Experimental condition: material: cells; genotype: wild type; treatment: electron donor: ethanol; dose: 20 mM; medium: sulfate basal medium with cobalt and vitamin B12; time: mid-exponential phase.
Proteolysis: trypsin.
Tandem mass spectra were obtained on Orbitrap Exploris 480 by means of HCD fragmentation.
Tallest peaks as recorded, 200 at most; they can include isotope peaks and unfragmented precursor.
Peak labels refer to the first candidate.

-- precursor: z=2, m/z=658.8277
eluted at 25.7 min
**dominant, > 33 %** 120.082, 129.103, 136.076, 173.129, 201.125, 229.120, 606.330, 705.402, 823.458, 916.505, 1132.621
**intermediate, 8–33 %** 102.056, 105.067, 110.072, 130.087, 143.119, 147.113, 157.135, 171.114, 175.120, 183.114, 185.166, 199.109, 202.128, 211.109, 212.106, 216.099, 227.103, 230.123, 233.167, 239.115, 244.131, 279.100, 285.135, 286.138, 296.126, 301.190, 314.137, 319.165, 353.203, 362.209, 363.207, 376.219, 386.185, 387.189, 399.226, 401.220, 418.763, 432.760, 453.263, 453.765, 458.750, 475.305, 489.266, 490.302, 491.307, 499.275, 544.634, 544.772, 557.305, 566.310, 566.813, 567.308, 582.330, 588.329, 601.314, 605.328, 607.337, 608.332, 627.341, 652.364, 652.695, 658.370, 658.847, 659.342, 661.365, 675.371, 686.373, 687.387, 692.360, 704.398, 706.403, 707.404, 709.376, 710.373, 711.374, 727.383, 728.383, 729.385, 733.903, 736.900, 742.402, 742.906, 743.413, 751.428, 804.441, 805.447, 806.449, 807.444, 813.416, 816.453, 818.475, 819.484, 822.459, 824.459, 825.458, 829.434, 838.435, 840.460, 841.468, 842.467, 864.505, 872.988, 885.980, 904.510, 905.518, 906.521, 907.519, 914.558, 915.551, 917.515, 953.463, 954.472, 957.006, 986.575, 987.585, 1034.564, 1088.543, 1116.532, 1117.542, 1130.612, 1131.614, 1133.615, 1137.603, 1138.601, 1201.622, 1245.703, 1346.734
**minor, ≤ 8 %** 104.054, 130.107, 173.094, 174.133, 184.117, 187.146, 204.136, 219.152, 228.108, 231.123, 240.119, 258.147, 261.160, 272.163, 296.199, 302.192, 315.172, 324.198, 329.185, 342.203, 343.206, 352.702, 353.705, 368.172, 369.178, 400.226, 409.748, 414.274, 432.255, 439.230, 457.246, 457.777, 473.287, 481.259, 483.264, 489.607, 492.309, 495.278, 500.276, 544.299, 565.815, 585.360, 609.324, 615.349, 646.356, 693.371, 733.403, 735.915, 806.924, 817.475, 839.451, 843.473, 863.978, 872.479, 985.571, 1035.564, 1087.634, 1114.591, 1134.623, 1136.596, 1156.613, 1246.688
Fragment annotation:
| m/z | ion |
|---|---|
| 147.113 | y1 +K |
| 204.136 | y2 +G |
| 319.165 | y3 +N[Deamidated] |
| 489.266 | y5 +AV |
| 675.371 | y7 +SV |
| 838.435 | y8 +Y |
| 953.463 | y9 +D |
| 1116.532 | y10 +Y |
| 201.125 | b2 +SL |
| 129.103 | y1-18 |
| 130.087 | y1-17 |
| 329.185 | y7-18^2 |
| 183.114 | b2-18 |
| 173.129 | a2 |
| 136.076 | imm. Y |
| 130.107 | y1-18 M+1 |
| 174.133 | a2 M+1 |
| 202.128 | b2 M+1 |
| 954.472 | y9 M+1 |
| 1117.542 | y10 M+1 |
Possible sequences:
1. SLYDYSVAVN[Deamidated]GK, strong, 95%
Modifications: deamidation on N10 | Calculated monoisotopic mass: 1315.6296 Da | Bonds covered: 8 of 11 | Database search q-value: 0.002 | Precursor neutral mass: 1315.641 Da